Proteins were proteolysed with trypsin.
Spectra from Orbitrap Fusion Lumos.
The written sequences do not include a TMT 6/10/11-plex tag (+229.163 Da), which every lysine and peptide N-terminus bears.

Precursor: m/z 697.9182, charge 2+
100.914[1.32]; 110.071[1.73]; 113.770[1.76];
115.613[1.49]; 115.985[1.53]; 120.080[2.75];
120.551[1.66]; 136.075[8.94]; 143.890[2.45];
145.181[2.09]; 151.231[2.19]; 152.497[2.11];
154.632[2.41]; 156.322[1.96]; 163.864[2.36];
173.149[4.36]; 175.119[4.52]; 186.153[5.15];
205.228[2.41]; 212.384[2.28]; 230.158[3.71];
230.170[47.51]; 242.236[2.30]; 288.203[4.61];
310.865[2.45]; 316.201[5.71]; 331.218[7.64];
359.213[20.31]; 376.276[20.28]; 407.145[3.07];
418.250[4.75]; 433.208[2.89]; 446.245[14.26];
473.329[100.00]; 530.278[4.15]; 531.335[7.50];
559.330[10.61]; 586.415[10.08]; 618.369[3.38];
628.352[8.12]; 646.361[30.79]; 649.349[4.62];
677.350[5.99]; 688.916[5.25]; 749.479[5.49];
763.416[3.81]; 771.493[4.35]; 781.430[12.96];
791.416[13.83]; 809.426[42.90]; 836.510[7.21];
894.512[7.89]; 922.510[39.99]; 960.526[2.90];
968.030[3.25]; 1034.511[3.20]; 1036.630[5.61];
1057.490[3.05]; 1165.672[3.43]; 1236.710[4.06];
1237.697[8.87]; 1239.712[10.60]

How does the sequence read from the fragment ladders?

Precursor record: m/z 697.9182 | charge 2+ | neutral mass 1393.822 Da.

y ladder from the C-terminus, baseline water + proton = 19.018:
y1 376.276: +357.258 = K(+229.16)
y2 473.329: +97.053 = P
y3 586.415: +113.086 = L/I
y4 749.479: +163.064 = Y
y5 836.510: +87.031 = S
y7 1036.630: +200.120 = maybe L/I + S, or T + V; order not shown
Remaining mass between the last y ion and MH+: 358.20 = E with the terminal +229.16

b ions, from the N-terminus, starting at a proton (1.007):
b1 359.213: +358.206 = E with the terminal +229.16
b2 446.245: +87.032 = S
b3 559.330: +113.085 = L/I
b4 646.361: +87.031 = S
b5 809.426: +163.065 = Y
b6 922.510: +113.084 = L/I
(MH+ - H2O) less the final b ion: 454.31 = maybe K(+229.16) + P; order not shown

The matching peptide is ESLSYIPK; 1393.822 Da is its calculated mass. The mass differences alone cannot distinguish L from I.

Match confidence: high
Peak labels:
* 136.075 = immonium Y
* 230.170 = whole tag
* 331.218 = a1
* 359.213 = b1
* 376.276 = y1
* 418.250 = a2
* 446.245 = b2
* 473.329 = y2
* 531.335 = a3
* 559.330 = b3
* 586.415 = y3
* 618.369 = a4
* 628.352 = b4-H2O
* 646.361 = b4
* 688.916 = p-H2O(2+)
* 749.479 = y4
* 781.430 = a5
* 791.416 = b5-H2O
* 809.426 = b5
* 836.510 = y5
* 894.512 = a6
* 922.510 = b6
* 1036.630 = y7